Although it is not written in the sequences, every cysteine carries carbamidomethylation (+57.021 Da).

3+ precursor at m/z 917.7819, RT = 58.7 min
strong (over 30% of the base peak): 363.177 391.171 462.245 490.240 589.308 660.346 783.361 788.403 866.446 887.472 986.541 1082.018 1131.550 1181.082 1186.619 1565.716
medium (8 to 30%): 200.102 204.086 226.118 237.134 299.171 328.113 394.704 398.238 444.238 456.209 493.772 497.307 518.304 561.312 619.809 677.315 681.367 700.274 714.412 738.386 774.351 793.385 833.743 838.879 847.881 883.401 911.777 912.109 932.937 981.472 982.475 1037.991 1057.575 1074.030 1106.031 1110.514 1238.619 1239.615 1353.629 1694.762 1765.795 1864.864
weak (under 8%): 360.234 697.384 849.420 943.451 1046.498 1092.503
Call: [-17.0265]-QAAHVVAQVVAEPDDKEDQGYGTGKR, high, 99%
Modified residues: cyclisation to pyroglutamate on the N-terminus
Chemical formula: C117H183N35O42
Precursor mass error: -0.8 ppm
Share of listed intensity explained: 94%
Cleavages seen: 18 of 25
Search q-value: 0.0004
From protein: Myosin heavy chain V (MyoV, Q9U487)
Residues: 1120-1145
Observed mass: 2750.324 Da
Order not fixed by the main ion series: Q1-H4, P13-D14, G22-T23, G24-R26
Ions assigned:
360.23: y3
518.30: y5
681.37: y6
738.39: y7
866.45: y8
981.47: y9
1110.51: y10
1238.62: y11
619.81: y11^2+
1353.63: y12
677.32: y12^2+
1565.72: y14
783.36: y14^2+
1694.76: y15
847.88: y15^2+
1765.80: y16
883.40: y16^2+
1864.86: y17
932.94: y17^2+
982.48: y18^2+
1046.50: y19^2+
1082.02: y20^2+
1131.55: y21^2+
1181.08: y22^2+
391.17: b4
490.24: b5
589.31: b6
660.35: b7
788.40: b8
394.70: b8^2+
887.47: b9
444.24: b9^2+
986.54: b10
493.77: b10^2+
1057.58: b11
1186.62: b12
943.45: b18^2+
849.42: y8-NH3
1092.50: y10-H2O
774.35: y14-H2O^2+
838.88: y15-H2O^2+
1037.99: y19-NH3^2+
226.12: a3
363.18: a4
462.25: a5
561.31: a6
911.78: prec-H2O^3+
912.11: prec-NH3^3+
200.10: internal-AQ
237.13: internal-HV
299.17: internal-VAQ
328.11: internal-PDD
398.24: internal-VVAQ
456.21: internal-PDDK
700.27: internal-PDDKED
1239.62: y11 13C

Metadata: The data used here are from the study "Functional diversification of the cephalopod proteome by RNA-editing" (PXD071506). Species listed for the study: Homo sapiens and Doryteuthis pealeii. Digested with trypsin. Spectra were recorded on Orbitrap Exploris 480 using HCD fragmentation.